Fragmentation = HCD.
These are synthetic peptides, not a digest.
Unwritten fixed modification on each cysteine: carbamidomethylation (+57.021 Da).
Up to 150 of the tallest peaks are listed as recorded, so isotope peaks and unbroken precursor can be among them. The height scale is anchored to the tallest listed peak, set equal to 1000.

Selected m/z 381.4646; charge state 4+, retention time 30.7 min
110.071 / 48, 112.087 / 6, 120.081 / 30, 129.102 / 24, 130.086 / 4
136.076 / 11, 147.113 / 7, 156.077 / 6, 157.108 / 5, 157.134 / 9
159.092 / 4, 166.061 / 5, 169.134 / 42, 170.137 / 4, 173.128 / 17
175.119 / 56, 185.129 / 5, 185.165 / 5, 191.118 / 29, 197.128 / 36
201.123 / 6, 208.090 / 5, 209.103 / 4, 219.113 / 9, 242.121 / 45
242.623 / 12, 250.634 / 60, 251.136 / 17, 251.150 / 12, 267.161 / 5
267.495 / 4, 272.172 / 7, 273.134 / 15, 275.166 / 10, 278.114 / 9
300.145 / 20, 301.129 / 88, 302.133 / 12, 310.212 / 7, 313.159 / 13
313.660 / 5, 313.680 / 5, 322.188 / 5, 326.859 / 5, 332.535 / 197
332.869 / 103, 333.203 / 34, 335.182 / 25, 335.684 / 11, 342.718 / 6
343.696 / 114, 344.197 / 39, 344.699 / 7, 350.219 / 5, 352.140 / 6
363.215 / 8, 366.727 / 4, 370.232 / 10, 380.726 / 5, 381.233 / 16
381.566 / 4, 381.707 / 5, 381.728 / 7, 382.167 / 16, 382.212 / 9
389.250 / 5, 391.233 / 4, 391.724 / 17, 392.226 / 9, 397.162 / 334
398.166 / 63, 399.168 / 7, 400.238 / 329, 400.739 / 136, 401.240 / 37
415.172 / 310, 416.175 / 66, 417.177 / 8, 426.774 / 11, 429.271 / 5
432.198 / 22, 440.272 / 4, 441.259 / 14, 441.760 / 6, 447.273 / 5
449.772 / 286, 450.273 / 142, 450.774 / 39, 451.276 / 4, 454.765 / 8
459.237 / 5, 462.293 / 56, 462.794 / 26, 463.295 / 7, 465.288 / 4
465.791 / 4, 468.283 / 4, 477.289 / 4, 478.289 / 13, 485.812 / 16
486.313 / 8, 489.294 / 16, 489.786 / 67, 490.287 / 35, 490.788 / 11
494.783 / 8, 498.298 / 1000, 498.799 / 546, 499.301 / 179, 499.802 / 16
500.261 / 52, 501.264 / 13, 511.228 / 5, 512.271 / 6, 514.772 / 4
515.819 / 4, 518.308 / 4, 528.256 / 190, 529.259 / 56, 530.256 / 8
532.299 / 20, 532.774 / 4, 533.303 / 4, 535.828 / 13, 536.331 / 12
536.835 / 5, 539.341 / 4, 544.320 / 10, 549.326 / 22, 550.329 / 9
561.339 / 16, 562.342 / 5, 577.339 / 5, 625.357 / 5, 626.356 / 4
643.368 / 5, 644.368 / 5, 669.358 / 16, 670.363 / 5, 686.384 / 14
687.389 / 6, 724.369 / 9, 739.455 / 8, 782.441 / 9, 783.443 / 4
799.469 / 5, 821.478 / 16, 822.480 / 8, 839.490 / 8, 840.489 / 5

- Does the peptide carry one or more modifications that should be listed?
  No.

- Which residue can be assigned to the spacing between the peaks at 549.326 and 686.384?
  The match is histidine (H): gap 137.058, residue mass 137.059.

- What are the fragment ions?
  110.071 H immonium; 112.087 R-NH3 immonium; 120.081 F immonium; 136.076 Y immonium; 157.108 y1-H2O+; 169.134 int. PV-CO; 170.137 int. PV-CO iso1; 175.119 y1+; 191.118 int. AF-CO; 197.128 int. PV; 208.090 b3++; 209.103 int. HA; 219.113 int. AF; 251.150 int. IH; 267.161 y6+++; 267.495 y6+++ iso1; 273.134 a2+; 275.166 y4++; 278.114 int. YN; 301.129 b2+; 302.133 b2+ iso1; 310.212 int. IPV; 313.159 b5++; 313.660 b5++ iso1; 322.188 int. IHA; 332.535 y8+++; 332.869 y8+++ iso1; 333.203 y8+++ iso2; 335.182 y5-NH3++; 335.684 y5-NH3++ iso1; 343.696 y5++; 344.197 y5++ iso1; 344.699 y5++ iso2; 350.219 int. VIH; 370.232 y9+++; 391.724 y6-NH3++; 392.226 y6-NH3++ iso1; 397.162 b3-H2O+; 398.166 b3-H2O+ iso1; 399.168 b3-H2O+ iso2; 400.238 y6++; 400.739 y6++ iso1; 401.240 y6++ iso2; 415.172 b3+; 416.175 b3+ iso1; 417.177 b3+ iso2; 441.259 y7-NH3++; 441.760 y7-NH3++ iso1; 447.273 int. PVIH; 449.772 y7++; 450.273 y7++ iso1; 450.774 y7++ iso2; 451.276 y7++ iso3; 478.289 y3+; 489.786 y8-NH3++; 490.287 y8-NH3++ iso1; 490.788 y8-NH3++ iso2; 498.298 y8++; 498.799 y8++ iso1; 499.301 y8++ iso2; 499.802 y8++ iso3; 500.261 a4+; 501.264 a4+ iso1; 511.228 b4-NH3+; 512.271 int. HAFR; 514.772 b9-NH3++; 518.308 int. PVIHA; 528.256 b4+; 529.259 b4+ iso1; 532.299 y4-NH3+; 533.303 y4-NH3+ iso1; 549.326 y4+; 550.329 y4+ iso1; 669.358 y5-NH3+; 670.363 y5-NH3+ iso1; 686.384 y5+; 687.389 y5+ iso1; 782.441 y6-NH3+; 783.443 y6-NH3+ iso1; 799.469 y6+

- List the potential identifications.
  - HYNIPVIHAFRR (0.99)

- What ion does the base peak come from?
  The identity of the m/z 498.298 peak is y8++: the last 8 residues (PVIHAFRR), charge 2+.

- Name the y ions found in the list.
  y1, y3, y4, y5, y6, y7, y8 and y9.

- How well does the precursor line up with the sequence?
  The theoretical m/z is 381.4652, which gives an error of -1.6 ppm.

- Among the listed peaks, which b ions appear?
  b2, b3, b4 and b5.